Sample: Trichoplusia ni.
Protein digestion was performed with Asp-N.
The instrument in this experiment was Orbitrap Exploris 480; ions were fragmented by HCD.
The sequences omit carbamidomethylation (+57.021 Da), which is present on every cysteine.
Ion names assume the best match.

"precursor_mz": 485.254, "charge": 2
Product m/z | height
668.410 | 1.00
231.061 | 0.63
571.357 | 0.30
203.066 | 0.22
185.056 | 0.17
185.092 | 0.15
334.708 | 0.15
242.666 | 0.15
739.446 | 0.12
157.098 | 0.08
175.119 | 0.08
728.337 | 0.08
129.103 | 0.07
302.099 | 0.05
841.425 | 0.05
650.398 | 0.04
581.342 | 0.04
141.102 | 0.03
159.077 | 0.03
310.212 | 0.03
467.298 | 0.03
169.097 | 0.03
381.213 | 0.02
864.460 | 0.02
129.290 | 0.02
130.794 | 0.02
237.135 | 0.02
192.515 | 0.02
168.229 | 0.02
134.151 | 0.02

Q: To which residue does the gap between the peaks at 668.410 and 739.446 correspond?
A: With a residue mass of 71.037, alanine (A) matches the gap of 71.036.

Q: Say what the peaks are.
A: 175.12: y1, 242.67: y4++, 571.36: y5, 668.41: y6, 334.71: y6++, 739.45: y7, 231.06: b2, 302.10: b3, 467.30: y4-NH3, 650.40: y6-H2O, 203.07: a2, 141.10: int AP-CO, 157.10: int PS-CO, 169.10: int AP, 185.09: int PS, 310.21: int PVL, 381.21: int PSPV

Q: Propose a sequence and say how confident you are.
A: DDAPSPVLR
Confidence in the match: almost certain, 99%
Alternatives: -

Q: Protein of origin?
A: MAPK regulated corepressor interacting protein 2 (LOC113501173, A0A7E5WBK0), residues 118 to 126.

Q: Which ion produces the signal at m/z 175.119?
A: m/z 175.119 is identified as y1, representing the last residue (R), charge 1+.